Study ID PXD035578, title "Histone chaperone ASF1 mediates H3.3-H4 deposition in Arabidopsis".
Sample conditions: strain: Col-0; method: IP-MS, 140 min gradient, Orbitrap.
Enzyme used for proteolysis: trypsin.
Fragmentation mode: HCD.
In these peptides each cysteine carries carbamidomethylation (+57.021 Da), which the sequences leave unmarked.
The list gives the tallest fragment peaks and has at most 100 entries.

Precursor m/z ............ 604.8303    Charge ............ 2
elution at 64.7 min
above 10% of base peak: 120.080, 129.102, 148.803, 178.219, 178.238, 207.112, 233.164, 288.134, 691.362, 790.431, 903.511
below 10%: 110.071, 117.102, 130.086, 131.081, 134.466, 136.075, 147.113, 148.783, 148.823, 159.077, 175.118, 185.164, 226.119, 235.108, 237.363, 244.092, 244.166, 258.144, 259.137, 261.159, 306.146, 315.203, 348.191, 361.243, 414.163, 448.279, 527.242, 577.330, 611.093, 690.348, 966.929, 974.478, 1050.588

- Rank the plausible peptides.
  ASFLVNESTIK
Conf.: confident
Lower-ranked matches: n/a

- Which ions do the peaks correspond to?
  - 147.113: y1
- 361.243: y3
- 448.279: y4
- 577.330: y5
- 691.362: y6
- 790.431: y7
- 903.511: y8
- 1050.588: y9
- 159.077: b2
- 306.146: b3
- 129.102: y1-H2O
- 130.086: y1-NH3
- 288.134: b3-H2O
- 131.081: a2
- 207.112: int SF-CO
- 233.164: int FL-CO
- 235.108: int SF
- 244.092: int NE
- 261.159: int FL
- 348.191: int SFL
- 120.080: imm. F

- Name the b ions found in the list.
  b2 and b3.

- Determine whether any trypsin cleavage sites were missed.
  Missed sites: 0.

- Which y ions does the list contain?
  y1, y3, y4, y5, y6, y7, y8 and y9.

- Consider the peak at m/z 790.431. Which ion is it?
  m/z 790.431: y7, the last 7 residues (VNESTIK), charge 1+.